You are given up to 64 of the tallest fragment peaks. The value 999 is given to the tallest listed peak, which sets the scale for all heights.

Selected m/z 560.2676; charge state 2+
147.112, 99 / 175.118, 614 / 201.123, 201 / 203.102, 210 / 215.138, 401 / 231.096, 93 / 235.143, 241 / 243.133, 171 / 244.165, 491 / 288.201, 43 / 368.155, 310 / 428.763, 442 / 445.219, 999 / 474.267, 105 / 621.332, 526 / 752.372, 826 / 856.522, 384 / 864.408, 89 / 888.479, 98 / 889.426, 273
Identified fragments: 175.118: y1, 474.267: y4, 621.332: y5, 752.372: y6, 889.426: y7, 445.219: y7^2, 231.096: b2, 368.155: b3, 203.102: a2
Leading candidate: TEHMFLGER
Chance of being right: 99%
Modified residues: none
Monoisotopic mass: 1118.5179 Da
Matched intensity: 60%
Bonds covered: 5 of 8
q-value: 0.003
Order not shown by the fragments: T1-E2, L6-E8

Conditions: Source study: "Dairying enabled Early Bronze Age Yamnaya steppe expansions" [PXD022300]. Proteins were proteolysed with trypsin. Instrument: Q Exactive HF.